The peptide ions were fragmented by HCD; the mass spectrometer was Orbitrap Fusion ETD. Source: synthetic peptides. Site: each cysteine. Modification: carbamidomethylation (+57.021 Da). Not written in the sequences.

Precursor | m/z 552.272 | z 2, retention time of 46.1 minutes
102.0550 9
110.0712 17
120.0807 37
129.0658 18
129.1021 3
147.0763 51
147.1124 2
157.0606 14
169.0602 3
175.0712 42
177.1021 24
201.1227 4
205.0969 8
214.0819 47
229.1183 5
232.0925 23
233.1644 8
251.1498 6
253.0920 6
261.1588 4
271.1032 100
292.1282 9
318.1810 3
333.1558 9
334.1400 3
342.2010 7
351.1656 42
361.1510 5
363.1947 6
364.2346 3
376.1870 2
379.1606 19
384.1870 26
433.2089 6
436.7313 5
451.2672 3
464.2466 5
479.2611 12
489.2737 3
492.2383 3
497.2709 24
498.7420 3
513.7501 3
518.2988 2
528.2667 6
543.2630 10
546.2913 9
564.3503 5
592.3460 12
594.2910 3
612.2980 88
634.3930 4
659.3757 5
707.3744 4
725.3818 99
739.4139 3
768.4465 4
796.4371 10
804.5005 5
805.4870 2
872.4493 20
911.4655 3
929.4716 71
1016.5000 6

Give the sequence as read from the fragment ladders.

The precursor ion (m/z 552.272, charge 2+) has a neutral mass of 1102.529 Da.

Take water plus a proton (19.018) as the start and read the y series from the C-terminus:
y2 271.1032: +252.0854 = perhaps D + H (order unknown)
y3 384.1870: +113.0838 = L/I
y4 497.2709: +113.0839 = L/I
y5 612.2980: +115.0271 = D
y6 725.3818: +113.0838 = L/I
y7 872.4493: +147.0675 = F
y8 929.4716: +57.0223 = G
y9 1016.5000: +87.0284 = S
Difference between MH+ and the last y ion: 87.04 = S

b series, N-terminal end first, starting from the mass of a proton (1.007):
b2 175.0712: +174.0639 = maybe S + S
b3 232.0925: +57.0213 = G
b4 379.1606: +147.0681 = F

Putting the steps together: SSGFLDLL<252.0854>. This is not a full sequence. L stands for leucine or isoleucine, which have the same mass.

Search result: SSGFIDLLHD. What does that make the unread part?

Gap 252.0854 -> HD (252.086)
Its calculated mass is 1102.529 Da, and the precursor gives 1102.529.

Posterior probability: 0.99
Explained peaks:
110.0712: immonium H
120.0807: immonium F
147.0763: a2
157.0606: b2-H2O
175.0712: b2
177.1021: int. GF-CO
201.1227: int. ID-CO
205.0969: int. GF
214.0819: b3-H2O
229.1183: int. ID
232.0925: b3
233.1644: int. FI-CO
251.1498: int. LH
253.0920: y2-H2O
261.1588: int. FI
271.1032: y2
292.1282: int. SGF
318.1810: int. GFI
342.2010: int. IDL
351.1656: a4
361.1510: b4-H2O
363.1947: y6 2+
364.2346: int. LLH
376.1870: int. FID
379.1606: b4
384.1870: y3
433.2089: int. GFID
436.7313: y7 2+
479.2611: y4-H2O
489.2737: int. FIDL
497.2709: y4
543.2630: precursor-H2O 2+
594.2910: y5-H2O
612.2980: y5
707.3744: y6-H2O
725.3818: y6
872.4493: y7
911.4655: y8-H2O
929.4716: y8
1016.5000: y9